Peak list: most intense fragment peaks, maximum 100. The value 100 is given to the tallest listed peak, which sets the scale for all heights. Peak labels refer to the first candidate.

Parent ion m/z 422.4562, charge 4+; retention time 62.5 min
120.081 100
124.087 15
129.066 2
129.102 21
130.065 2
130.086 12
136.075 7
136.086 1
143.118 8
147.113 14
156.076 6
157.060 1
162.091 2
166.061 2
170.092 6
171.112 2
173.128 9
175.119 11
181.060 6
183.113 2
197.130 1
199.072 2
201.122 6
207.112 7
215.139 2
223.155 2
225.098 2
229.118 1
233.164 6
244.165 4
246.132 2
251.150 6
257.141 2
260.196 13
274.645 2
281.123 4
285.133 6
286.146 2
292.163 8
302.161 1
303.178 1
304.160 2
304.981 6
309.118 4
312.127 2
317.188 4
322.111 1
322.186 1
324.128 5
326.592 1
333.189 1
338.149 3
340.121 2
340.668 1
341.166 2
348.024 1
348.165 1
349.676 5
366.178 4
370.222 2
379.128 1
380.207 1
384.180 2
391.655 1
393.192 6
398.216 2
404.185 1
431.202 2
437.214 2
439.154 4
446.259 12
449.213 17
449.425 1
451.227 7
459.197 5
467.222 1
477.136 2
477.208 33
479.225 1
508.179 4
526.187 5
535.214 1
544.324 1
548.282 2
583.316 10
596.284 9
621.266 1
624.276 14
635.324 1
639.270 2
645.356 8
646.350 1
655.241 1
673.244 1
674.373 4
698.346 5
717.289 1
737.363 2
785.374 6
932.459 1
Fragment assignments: 120.081 = immonium F, 129.102 = y(1)-H2O, 130.086 = y(1)-NH3, 147.113 = y(1), 201.122 = internal DL-CO, 223.155 = internal LH-CO, 229.118 = internal DL, 251.150 = internal LH, 257.141 = internal HF-CO, 260.196 = y(2), 285.133 = internal HF, 292.163 = y(5)++, 322.111 = internal SN(+0.98)H-H2O, 324.128 = internal HGE, 340.121 = internal SN(+0.98)H, 340.668 = y(6)-H2O++, 341.166 = y(6)-NH3++, 349.676 = y(6)++, 366.178 = internal DLH, 393.192 = y(7)++, 398.216 = internal LHF, 437.214 = internal HGEI, 439.154 = internal N(+0.98)HGE, 446.259 = y(4), 477.208 = b(4)-H2O, 583.316 = y(5), 624.276 = b(5)-H2O, 698.346 = y(6), 737.363 = b(6)-H2O, 785.374 = y(7)
Interpretation: EDLHFLFSN(+0.98)HGEIK
Chance of being right: 0.99
Formula: C77H111N19O24
Calculated mass: 1685.8049 Da
Explained intensity: 56%
Protein: Lupus La protein homolog (Ssb, P32067)
Protein positions: 246-259
Observed mass: 1685.796 Da
Residues the ladder does not order: E1-F7, G11-E12

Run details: The material is from Mus musculus. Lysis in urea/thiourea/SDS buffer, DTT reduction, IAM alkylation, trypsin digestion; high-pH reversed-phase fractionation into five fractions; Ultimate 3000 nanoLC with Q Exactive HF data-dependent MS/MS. Experimental condition: material: male germ cells; time: round spermatids; fraction: fraction 1. The digest was prepared with trypsin. Mass spectrometer Q Exactive HF, fragmentation HCD.